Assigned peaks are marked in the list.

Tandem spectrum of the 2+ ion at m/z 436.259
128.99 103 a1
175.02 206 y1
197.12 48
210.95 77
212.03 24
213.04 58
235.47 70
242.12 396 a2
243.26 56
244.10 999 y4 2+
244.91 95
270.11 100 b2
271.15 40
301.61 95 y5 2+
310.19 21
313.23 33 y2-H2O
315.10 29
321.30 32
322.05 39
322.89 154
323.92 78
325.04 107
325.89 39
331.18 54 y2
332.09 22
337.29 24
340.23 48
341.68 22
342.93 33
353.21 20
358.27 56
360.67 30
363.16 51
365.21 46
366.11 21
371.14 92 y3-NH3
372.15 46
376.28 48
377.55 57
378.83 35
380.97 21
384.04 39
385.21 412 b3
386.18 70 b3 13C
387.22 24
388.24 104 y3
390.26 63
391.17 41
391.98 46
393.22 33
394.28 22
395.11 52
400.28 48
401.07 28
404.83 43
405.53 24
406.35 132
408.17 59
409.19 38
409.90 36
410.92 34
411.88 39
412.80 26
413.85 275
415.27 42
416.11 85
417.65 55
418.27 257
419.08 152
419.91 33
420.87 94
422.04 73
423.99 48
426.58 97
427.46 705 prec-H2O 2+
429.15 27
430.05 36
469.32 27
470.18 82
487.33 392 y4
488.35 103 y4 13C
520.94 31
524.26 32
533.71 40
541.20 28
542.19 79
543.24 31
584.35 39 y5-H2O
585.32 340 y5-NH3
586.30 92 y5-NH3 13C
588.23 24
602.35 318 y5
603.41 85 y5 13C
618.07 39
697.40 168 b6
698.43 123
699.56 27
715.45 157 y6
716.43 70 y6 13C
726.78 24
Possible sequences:
1) (+57.02)-VIDVGRR (good)
Intensity explained: 55%
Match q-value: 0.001
Source protein: 6-phosphofructo-2-kinase/fructose-2, 6-biphosphatase 3 splice variant 2 (Pfkfb3, A7UAK5)
Protein positions: 215-221
Organism: Mus musculus
Precursor neutral mass: 870.503 Da
Order not fixed by the main ion series: none

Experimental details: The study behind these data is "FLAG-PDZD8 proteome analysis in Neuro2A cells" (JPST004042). The material is from Mus musculus. The digestion used trypsin. MS used: LTQ Orbitrap. Fragment m/z values are accurate only to about 0.5.